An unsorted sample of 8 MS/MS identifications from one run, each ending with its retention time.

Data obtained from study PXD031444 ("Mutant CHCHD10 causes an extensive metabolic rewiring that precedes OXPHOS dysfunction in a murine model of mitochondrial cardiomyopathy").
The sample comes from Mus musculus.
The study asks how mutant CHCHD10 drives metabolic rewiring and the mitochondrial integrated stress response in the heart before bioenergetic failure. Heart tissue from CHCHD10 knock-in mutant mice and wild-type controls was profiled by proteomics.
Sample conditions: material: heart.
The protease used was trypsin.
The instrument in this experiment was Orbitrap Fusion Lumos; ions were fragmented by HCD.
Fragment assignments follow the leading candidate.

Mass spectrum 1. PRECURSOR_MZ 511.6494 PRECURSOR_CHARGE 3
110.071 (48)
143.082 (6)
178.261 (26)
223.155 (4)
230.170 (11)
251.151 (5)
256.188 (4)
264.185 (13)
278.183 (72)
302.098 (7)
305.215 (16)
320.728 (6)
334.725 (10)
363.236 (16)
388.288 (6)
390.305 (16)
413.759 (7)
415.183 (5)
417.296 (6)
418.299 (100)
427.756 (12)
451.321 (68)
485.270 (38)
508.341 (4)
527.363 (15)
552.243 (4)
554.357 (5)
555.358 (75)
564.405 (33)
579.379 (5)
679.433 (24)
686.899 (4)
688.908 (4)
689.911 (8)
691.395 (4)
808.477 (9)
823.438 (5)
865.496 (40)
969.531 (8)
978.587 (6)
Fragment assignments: 451.321 [y1], 564.405 [y2], 679.433 [y3], 808.477 [y4], 865.496 [y5], 978.587 [y6], 418.299 [b1], 555.358 [b2], 278.183 [b2++], 334.725 [b3++], 363.236 [b4++], 427.756 [b5++], 969.531 [b6], 485.270 [b6++], 390.305 [a1], 527.363 [a2], 223.155 [HL-CO internal], 251.151 [HL internal], 302.098 [GED internal], 415.183 [LGED internal], 110.071 [immonium H], 305.215 [intact tag]
Sequences that fit: {"[TMTpro]-IHLGEDLK[TMTpro]": 0.99}
tR = 50.7 min

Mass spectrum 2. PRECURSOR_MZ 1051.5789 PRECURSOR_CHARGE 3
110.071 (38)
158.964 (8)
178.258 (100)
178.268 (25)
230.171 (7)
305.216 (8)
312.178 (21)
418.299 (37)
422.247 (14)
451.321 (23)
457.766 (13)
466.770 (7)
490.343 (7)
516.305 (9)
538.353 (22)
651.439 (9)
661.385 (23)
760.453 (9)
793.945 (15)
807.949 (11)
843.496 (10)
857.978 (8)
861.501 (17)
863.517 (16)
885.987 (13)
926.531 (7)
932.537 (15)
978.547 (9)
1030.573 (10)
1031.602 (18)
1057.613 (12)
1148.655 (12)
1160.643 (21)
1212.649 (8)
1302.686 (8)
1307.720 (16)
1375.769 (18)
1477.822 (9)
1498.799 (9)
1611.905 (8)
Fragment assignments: 451.321 [y1], 538.353 [y2], 651.439 [y3], 1212.649 [y8], 418.299 [b1], 661.385 [b4], 760.453 [b5], 861.501 [b6], 932.537 [b7], 1031.602 [b8], 1160.643 [b9], 1307.720 [b10], 1477.822 [b12], 807.949 [b13++], 885.987 [b15++], 863.517 [y5-CH4SO], 978.547 [y6-CH4SO], 1148.655 [y8-CH4SO], 1375.769 [y11-CH4SO], 1611.905 [y13-CH4SO], 843.496 [b6-H2O], 110.071 [immonium H], 305.216 [intact tag]
Sequences that fit: {"[TMTpro]-LGADVTAVEFLGHVGGIGIDM[Oxidation]EISK[TMTpro]": 0.99}
tR = 105.8 min

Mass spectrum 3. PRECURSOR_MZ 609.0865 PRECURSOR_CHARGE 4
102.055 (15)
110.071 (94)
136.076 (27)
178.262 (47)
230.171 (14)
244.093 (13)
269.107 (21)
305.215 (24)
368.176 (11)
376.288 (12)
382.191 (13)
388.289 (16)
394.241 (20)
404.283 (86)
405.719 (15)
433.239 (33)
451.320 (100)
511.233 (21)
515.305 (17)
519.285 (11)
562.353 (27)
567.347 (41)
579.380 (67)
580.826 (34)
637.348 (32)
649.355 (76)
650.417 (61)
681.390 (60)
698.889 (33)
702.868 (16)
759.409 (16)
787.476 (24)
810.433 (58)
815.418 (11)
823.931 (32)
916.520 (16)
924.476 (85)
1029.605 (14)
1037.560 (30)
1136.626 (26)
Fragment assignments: 451.320 [y1], 579.380 [y2], 650.417 [y3], 787.476 [y4], 394.241 [y4++], 916.520 [y5], 1029.605 [y6], 515.305 [y6++], 580.826 [y7++], 649.355 [y8++], 433.239 [y8+++], 698.889 [y9++], 404.283 [b1], 567.347 [b2], 681.390 [b3], 810.433 [b4], 924.476 [b5], 1037.560 [b6], 1136.626 [b7], 637.348 [b8++], 702.868 [b9++], 759.409 [b10++], 823.931 [b11++], 562.353 [y2-NH3], 815.418 [b11-NH3++], 376.288 [a1], 244.093 [NE internal], 269.107 [HM internal], 368.176 [VHM internal], 382.191 [HMI internal], 511.233 [HMIE internal], 102.055 [immonium E], 110.071 [immonium H], 136.076 [immonium Y], 305.215 [intact tag]
Sequences that fit: {"[TMTpro]-VYNENLVHMIEHAQK[TMTpro]": 0.99}
tR = 67.3 min

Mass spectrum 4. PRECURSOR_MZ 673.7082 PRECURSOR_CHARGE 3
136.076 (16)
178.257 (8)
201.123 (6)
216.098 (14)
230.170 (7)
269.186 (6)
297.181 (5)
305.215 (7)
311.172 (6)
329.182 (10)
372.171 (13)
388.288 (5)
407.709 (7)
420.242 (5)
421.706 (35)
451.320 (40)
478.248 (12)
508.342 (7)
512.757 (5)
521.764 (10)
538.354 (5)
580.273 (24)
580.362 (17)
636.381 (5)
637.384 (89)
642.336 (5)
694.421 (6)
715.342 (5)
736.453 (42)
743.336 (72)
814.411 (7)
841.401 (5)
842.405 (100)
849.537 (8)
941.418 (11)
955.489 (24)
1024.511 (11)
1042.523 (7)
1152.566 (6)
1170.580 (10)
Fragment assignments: 451.320 [y1], 580.362 [y2], 637.384 [y3], 736.453 [y4], 849.537 [y5], 420.242 [b1], 580.273 [b2], 743.336 [b3], 842.405 [b4], 955.489 [b5], 1042.523 [b6], 1170.580 [b7], 1024.511 [b6-H2O], 1152.566 [b7-H2O], 715.342 [a3], 814.411 [a4], 201.123 [LS internal], 216.098 [SQ internal], 311.172 [LSQ-H2O internal], 329.182 [LSQ internal], 136.076 [immonium Y], 305.215 [intact tag]
Sequences that fit: {"[TMTpro]-DC[Carbamidomethyl]YVLSQLVGEK[TMTpro]": 0.99}
tR = 80.9 min

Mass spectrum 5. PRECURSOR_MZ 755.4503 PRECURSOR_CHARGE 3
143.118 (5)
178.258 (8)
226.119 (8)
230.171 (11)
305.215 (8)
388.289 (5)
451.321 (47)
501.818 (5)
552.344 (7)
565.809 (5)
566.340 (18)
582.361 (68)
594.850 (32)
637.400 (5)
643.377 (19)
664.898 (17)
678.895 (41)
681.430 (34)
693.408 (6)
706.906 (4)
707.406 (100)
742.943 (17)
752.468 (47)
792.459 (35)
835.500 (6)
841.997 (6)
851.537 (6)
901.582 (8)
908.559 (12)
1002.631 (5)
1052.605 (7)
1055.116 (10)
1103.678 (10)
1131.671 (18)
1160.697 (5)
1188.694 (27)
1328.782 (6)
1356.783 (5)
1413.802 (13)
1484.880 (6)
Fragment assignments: 451.321 [y1], 582.361 [y2], 681.430 [y3], 752.468 [y4], 851.537 [y5], 908.559 [y6], 901.582 [b5], 1002.631 [b6], 501.818 [b6++], 1131.671 [b7], 566.340 [b7++], 1188.694 [b8], 594.850 [b8++], 643.377 [b9++], 1356.783 [b10], 678.895 [b10++], 1413.802 [b11], 707.406 [b11++], 792.459 [b13++], 841.997 [b14++], 1103.678 [a7], 1160.697 [a8], 1328.782 [a10], 226.119 [GPA internal], 305.215 [intact tag]
Sequences that fit: {"[TMTpro]-RVLVETEGPAGVAVMK[TMTpro]": 0.99}
tR = 57.9 min

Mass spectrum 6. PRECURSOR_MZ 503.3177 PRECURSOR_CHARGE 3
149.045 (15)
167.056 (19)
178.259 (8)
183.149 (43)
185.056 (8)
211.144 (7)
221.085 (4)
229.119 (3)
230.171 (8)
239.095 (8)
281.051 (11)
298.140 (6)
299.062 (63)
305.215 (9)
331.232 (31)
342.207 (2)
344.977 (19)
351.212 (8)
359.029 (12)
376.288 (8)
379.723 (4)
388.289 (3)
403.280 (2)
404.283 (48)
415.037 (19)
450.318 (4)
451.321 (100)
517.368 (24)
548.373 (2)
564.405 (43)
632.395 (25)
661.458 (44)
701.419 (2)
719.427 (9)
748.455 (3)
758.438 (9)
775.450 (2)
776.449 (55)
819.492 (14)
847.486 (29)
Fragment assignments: 451.321 [y1], 564.405 [y2], 661.458 [y3], 331.232 [y3++], 404.283 [b1], 517.368 [b2], 632.395 [b3], 719.427 [b4], 776.449 [b5], 847.486 [b6], 701.419 [b4-H2O], 758.438 [b5-H2O], 376.288 [a1], 748.455 [a5], 819.492 [a6], 183.149 [PI-CO internal], 211.144 [PI internal], 229.119 [LD internal], 305.215 [intact tag]
Sequences that fit: {"[TMTpro]-VLDSGAPIK[TMTpro]": 0.99}
tR = 53.5 min

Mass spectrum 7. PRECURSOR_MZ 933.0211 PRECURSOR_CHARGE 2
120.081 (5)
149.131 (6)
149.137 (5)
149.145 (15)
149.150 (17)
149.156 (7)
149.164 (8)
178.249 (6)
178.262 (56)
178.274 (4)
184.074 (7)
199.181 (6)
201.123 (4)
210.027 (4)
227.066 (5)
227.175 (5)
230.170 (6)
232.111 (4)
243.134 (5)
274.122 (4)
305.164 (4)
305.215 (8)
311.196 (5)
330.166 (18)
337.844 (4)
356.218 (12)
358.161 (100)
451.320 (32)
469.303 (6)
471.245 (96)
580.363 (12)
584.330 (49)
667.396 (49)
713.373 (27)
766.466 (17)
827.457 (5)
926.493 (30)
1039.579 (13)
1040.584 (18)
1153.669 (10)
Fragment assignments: 451.320 [y1], 580.363 [y2], 667.396 [y3], 766.466 [y4], 926.493 [y5], 1039.579 [y6], 358.161 [b3], 471.245 [b4], 584.330 [b5], 713.373 [b6], 227.066 [b2-H2O], 330.166 [a3], 199.181 [IL-CO internal], 227.175 [IL internal], 243.134 [LE internal], 274.122 [LC[Carbamidomethyl] internal], 356.218 [LLE internal], 469.303 [ILLE internal], 305.215 [intact tag]
Sequences that fit: {"[Acetyl]-SDILLELLC[Carbamidomethyl]VSEK[TMTpro]": 0.99}
tR = 120.0 min

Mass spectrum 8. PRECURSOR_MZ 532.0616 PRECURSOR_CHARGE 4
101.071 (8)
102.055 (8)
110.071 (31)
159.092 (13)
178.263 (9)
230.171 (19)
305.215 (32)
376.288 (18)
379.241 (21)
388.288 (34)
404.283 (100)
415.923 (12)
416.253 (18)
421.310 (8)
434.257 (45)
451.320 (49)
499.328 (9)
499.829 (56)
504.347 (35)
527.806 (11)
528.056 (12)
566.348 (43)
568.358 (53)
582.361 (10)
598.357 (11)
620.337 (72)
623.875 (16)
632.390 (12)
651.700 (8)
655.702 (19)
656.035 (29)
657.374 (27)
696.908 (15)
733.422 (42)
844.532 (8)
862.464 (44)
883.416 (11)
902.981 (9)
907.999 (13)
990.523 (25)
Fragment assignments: 451.320 [y1], 566.348 [y2], 499.829 [y3++], 568.358 [y4++], 379.241 [y4+++], 632.390 [y5++], 696.908 [y6++], 434.257 [b1], 620.337 [b2], 733.422 [b3], 862.464 [b4], 990.523 [b5], 623.875 [y5-NH3++], 527.806 [prec-NH3++++], 101.071 [immonium Q], 102.055 [immonium E], 110.071 [immonium H], 159.092 [immonium W], 305.215 [intact tag], 528.056 [prec-NH3++++ isotope]
Sequences that fit: {"[TMTpro]-EWLEQHK[TMTpro]DK[TMTpro]": 0.99}
tR = 40.9 min